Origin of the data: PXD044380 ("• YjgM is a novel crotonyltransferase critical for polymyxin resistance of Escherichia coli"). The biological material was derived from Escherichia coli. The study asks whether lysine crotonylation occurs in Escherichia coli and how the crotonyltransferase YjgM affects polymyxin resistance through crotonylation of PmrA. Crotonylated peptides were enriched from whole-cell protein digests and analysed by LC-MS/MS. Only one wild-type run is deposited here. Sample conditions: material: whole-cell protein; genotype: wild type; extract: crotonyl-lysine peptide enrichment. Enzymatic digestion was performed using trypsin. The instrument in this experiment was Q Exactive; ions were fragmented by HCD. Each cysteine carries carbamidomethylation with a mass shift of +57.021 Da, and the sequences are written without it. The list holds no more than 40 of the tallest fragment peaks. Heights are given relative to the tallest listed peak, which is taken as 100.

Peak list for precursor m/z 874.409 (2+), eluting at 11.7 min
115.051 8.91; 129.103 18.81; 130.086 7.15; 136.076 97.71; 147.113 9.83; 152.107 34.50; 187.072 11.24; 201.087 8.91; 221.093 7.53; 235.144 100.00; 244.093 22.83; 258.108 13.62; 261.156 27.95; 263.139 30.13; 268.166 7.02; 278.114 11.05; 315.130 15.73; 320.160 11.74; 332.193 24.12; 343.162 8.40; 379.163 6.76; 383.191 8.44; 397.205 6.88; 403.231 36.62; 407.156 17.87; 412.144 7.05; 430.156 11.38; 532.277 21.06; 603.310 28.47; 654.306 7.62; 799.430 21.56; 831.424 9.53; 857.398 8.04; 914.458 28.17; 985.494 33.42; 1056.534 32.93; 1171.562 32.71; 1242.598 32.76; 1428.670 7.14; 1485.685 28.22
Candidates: {"VYGGEADAADK(+68.03)AEAANK": "confident"}
Elemental formula: C74H114N20O29; Explained intensity: 89%; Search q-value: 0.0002; Protein: Fumarate reductase flavoprotein subunit (frdA, P00363); Protein positions: 580-596; Organism: Escherichia coli; Neutral mass: 1746.803 Da; Order not fixed by the main ion series: V1-Y2, G4-E5
Peak identities: y1 = 147.113, y2 = 261.156, y3 = 332.193, y4 = 403.231, y5 = 532.277, y6 = 603.310, y7 = 799.430, y8 = 914.458, y9 = 985.494, y10 = 1056.534, y11 = 1171.562, y12 = 1242.598, y14 = 1428.670, y15 = 1485.685, b2 = 263.139, b3 = 320.160, y1-H2O = 129.103, y1-NH3 = 130.086, a2 = 235.144, internal GG = 115.051, internal GE = 187.072, internal EA = 201.087, internal YG = 221.093, internal GGE = 244.093, internal GEA = 258.108, internal K(+68.03)A = 268.166, internal YGG = 278.114, internal GGEA = 315.130, internal AEAA = 343.162, internal ADK(+68.03) = 383.191, internal YGGE = 407.156, Y immonium = 136.076